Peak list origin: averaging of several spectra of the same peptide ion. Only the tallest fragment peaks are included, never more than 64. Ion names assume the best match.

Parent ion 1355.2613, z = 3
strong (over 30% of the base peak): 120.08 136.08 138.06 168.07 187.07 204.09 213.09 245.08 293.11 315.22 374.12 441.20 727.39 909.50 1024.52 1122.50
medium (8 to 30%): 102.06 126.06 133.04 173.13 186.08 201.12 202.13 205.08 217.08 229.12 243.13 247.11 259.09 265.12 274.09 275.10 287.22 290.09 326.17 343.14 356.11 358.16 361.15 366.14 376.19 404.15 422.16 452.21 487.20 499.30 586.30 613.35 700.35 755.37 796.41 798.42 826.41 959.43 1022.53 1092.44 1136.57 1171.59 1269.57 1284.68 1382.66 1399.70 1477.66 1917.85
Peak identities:
205.08 y2
1092.44 y10
1477.66 y14
1917.85 y18
959.43 y18++
202.13 b1
315.22 b2
499.30 b4
613.35 b5
727.39 b6
1122.50 b9
1269.57 b10
1382.66 b11
187.07 y2-H2O
796.41 b7-H3PO4
909.50 b8-H3PO4
1024.52 b9-H3PO4
1171.59 b10-H3PO4
1284.68 b11-H3PO4
1399.70 b12-H3PO4
287.22 a2
173.13 SL-CO internal
201.12 SL internal
213.09 PD internal
217.08 DE-CO internal
229.12 LD internal
243.13 LE internal
245.08 DE internal
259.09 EE internal
265.12 EY-CO internal
275.10 EY-H2O internal
293.11 EY internal
326.17 EVP internal
343.14 C(+57.02)SL-H2O internal
356.11 DEE-H2O internal
358.16 LDE internal
361.15 C(+57.02)SL internal
374.12 DEE internal
376.19 LDF internal
404.15 EEY-H2O internal
422.16 EEY internal
441.20 EVPD internal
487.20 LDEE internal
102.06 Imm-E
120.08 Imm-F
133.04 Imm-C(cam)
136.08 Imm-Y
Putative peptide: (+144.10)-GLPSNNS(+79.97)LDFLDEEYEVPDLDGTRAPVNGC(+57.02)C(+57.02)SLEG
Confidence: good, 90%
Modifications: an iTRAQ 4-plex tag on the N-terminus, phosphorylation on S7, carbamidomethylation on C30 and carbamidomethylation on C31; Theoretical neutral mass: 4062.7622 Da; Matched intensity: 72%; Protein's organism: Mus musculus

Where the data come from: The sample was taken from Mus musculus. Fragmented using HCD.